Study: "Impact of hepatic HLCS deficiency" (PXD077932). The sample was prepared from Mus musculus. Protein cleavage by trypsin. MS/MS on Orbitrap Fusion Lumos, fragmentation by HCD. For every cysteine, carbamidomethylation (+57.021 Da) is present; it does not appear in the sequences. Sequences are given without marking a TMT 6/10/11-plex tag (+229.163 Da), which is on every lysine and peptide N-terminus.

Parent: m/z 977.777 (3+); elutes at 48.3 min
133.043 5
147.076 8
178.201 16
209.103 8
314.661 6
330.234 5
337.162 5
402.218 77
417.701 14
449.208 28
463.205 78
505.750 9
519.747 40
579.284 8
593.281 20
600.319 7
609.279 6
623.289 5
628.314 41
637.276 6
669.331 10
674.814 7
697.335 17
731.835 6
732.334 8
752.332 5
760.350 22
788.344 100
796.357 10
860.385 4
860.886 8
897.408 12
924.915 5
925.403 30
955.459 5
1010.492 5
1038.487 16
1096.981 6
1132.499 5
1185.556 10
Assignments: immonium C(cam) = 133.043, y1 = 147.076, int(AH) = 209.103, int(HAQ) = 337.162, b2 = 402.218, b6++ = 463.205, b7++ = 519.747, b8++ = 593.281, a4 = 600.319, b4 = 628.314, int(PECHL) = 637.276, y6 = 669.331, b9++ = 674.814, b10++ = 731.835, b10++ isotope = 732.334, a5 = 760.350, b5 = 788.344, b11++ = 796.357, b12++ = 860.385, b12++ isotope = 860.886, a6 = 897.408, b6 = 925.403, y10 = 955.459, a7 = 1010.492, b7 = 1038.487, b8 = 1185.556
Candidate peptides:
1. GDPECHLFYNEQQETGGAHAQSVQ | 99%
PTMs: only the fixed ones | Chemical formula: C121[13C]4H184N35[15N]O44S | Calculated mass: 2930.3092 Da | Share of listed intensity explained: 80% | Bonds covered: 13 of 23 | Source protein: Insulin-like growth factor-binding protein 2 (Igfbp2, P47877) | Protein's organism: Mus musculus | Measured neutral mass: 2930.309 Da | Residues the ladder does not order: G1-D2, P3-E4, Q13-E14, T15-A18, H19-V23